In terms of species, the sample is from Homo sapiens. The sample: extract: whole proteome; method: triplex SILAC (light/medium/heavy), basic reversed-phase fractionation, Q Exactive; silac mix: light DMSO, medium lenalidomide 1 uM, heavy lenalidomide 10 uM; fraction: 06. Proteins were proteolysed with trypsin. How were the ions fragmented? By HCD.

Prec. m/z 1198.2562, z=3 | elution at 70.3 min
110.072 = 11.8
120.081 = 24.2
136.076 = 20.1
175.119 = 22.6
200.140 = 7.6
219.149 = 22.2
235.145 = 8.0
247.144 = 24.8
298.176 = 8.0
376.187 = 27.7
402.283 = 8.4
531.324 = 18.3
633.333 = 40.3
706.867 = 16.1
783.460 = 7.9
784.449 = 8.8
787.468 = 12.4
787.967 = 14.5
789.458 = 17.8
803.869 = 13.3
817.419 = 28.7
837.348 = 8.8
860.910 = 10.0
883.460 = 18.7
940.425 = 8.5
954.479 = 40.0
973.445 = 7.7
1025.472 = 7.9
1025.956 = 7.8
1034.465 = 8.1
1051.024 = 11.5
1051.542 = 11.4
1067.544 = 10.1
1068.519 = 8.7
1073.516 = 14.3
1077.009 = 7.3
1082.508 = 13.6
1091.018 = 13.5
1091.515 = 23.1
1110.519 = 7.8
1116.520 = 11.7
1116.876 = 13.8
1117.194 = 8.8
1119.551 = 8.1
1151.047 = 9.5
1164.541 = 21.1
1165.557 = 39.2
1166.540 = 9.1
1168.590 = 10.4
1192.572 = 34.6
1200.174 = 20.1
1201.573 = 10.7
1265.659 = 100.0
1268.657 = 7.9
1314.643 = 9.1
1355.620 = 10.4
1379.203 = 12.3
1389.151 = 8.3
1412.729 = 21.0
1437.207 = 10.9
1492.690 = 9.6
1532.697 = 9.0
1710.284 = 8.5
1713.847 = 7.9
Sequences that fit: {"VFEMSQDKNLYHNLC[Carbamidomethyl]TSLFPTIHGNDEVKR": "secure"}
Modifications: carbamidomethylation on C15
Formula: C157H242N44O49S2
Explained intensity: 65%
Measured neutral mass: 3591.747 Da
Peak annotations: 175.119 (y1) | 402.283 (y3) | 531.324 (y4) | 817.419 (y7) | 954.479 (y8) | 1067.544 (y9) | 1168.590 (y10) | 1265.659 (y11) | 633.333 (y11++) | 1412.729 (y12) | 706.867 (y12++) | 1051.024 (y18++) | 1119.551 (y19++) | 1314.643 (y22++) | 247.144 (b2) | 376.187 (b3) | 837.348 (b7) | 1192.572 (b10) | 1355.620 (b11) | 1492.690 (b12) | 803.869 (b13++) | 940.425 (b15++) | 1034.465 (b17++) | 1091.018 (b18++) | 1164.541 (b19++) | 1025.472 (b17-H2O++) | 1025.956 (b17-NH3++) | 1082.508 (b18-NH3++) | 219.149 (a2) | 110.072 (H immonium) | 120.081 (F immonium) | 136.076 (Y immonium) | 1091.515 (b18++ isotope)